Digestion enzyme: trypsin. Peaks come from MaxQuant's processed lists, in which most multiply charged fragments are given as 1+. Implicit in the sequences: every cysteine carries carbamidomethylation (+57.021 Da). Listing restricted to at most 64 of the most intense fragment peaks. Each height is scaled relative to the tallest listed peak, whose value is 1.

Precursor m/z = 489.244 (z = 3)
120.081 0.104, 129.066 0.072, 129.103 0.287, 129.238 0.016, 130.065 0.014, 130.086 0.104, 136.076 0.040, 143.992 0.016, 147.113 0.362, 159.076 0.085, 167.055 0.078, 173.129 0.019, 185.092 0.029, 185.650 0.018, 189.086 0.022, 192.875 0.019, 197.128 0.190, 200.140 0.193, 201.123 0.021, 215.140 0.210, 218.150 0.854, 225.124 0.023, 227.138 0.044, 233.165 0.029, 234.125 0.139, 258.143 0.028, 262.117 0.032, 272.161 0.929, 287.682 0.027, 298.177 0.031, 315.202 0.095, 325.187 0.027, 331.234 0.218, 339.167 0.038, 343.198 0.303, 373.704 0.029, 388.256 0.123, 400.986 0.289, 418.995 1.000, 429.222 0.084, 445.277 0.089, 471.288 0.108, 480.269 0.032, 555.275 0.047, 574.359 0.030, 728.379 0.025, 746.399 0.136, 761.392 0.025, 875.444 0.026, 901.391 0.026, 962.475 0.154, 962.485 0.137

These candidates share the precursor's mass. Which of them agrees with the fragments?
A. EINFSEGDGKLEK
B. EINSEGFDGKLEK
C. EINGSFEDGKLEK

Result: A, EINFSEGDGKLEK.

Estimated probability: 99%
Interpreted peaks: 120.081 = imm(F) | 129.103 = y1-H2O | 130.086 = y1-NH3 | 147.113 = y1 | 215.140 = a2 | 225.124 = b2-H2O | 258.143 = y2-H2O | 287.682 = y5^2+ | 339.167 = b3-H2O | 373.704 = y7^2+ | 429.222 = y8-H2O^2+ | 555.275 = y10^2+ | 574.359 = y5 | 746.399 = y7 | 875.444 = y8 | 962.475 = y9